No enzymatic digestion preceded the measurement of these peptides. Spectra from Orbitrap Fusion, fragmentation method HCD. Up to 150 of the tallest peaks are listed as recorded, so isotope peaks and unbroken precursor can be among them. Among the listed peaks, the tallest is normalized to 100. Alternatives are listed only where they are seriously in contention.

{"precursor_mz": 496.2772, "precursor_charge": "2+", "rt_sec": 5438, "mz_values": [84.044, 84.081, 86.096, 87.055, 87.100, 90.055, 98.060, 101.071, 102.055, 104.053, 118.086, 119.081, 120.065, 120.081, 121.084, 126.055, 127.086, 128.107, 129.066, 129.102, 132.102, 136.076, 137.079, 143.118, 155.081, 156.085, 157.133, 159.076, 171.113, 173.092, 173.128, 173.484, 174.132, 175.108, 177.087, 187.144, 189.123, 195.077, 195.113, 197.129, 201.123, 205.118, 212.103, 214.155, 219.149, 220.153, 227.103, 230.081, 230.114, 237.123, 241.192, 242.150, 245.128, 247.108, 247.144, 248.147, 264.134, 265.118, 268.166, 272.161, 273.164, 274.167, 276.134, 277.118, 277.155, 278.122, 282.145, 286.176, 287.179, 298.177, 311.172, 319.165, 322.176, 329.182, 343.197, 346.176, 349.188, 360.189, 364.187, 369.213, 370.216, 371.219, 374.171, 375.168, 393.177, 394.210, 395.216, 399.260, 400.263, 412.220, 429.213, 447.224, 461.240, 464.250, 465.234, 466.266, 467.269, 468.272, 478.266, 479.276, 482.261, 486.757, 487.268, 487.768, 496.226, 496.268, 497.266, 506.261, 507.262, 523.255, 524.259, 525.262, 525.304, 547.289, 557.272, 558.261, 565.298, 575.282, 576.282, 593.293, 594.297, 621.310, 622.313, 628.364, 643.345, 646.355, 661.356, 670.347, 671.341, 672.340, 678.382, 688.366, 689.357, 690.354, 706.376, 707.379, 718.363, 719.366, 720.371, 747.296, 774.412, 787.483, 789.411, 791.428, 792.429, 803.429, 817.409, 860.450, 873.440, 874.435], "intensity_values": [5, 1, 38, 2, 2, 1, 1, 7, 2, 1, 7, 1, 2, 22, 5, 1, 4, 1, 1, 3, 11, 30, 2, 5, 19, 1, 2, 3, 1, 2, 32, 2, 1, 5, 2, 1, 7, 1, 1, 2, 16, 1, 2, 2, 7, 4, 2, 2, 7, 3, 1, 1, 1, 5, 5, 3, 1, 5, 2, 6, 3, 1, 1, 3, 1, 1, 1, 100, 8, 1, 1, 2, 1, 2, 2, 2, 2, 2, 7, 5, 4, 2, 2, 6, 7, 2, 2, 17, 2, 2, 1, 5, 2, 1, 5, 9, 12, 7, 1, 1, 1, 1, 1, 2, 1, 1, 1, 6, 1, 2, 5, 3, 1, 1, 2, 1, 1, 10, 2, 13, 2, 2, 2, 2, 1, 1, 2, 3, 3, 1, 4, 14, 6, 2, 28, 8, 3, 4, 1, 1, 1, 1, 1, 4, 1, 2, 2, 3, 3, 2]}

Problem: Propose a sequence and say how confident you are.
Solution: SLYTQIPGL
Confidence: high, 99%

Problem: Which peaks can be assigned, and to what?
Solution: 286.18 is y3, 86.10 is Imm-L/I, 173.13 is a2, 136.08 is Imm-Y, 706.38 is b6, 155.08 is internal PG, 399.26 is y4, 201.12 is b2, 688.37 is b6-H2O, 593.29 is b5, 132.10 is y1, 575.28 is b5-H2O, 287.18 is y3+i, 707.38 is b6+i, 101.07 is Imm-Q, 230.11 is internal TQ, 364.19 is b3, 393.18 is internal YTQ, 189.12 is y2, 375.17 is internal YTQ-H2O, 506.26 is internal LYTQ, 247.11 is internal YT-H2O, 265.12 is internal YT, 84.04 is Imm-Q-NH3, 447.22 is b4-H2O, 465.23 is b4, 791.43 is y7, 678.38 is a6, 127.09 is internal PG-CO, 860.45 is b8, 237.12 is internal YT-CO, 487.77 is precursor-NH3^2, 594.30 is b5+i, 576.28 is b5-H2O+i, 343.20 is internal TQI, 137.08 is Imm-Y+i, 803.43 is b7, 346.18 is b3-H2O, 268.17 is y3-H2O, 87.10 is Imm-L/I+i, 400.26 is y4+i, 214.16 is internal QI-CO, 212.10 is internal TQ-H2O, 628.36 is y6, 171.11 is y2-H2O, 174.13 is a2+i, 156.09 is internal PG+i, 242.15 is internal QI, 277.16 is internal LY, 487.27 is precursor-H2O^2, 565.30 is a5, 792.43 is y7+i, 507.26 is internal LYTQ+i
Looks chimeric with: FVFEPPPGV, charge 2, m/z 494.76; its peaks: 118.09 is y1, 175.11 is y2, 247.14 is b2, 272.16 is y3, 369.21 is y4, 394.21 is b3, 466.27 is y5, 523.26 is b4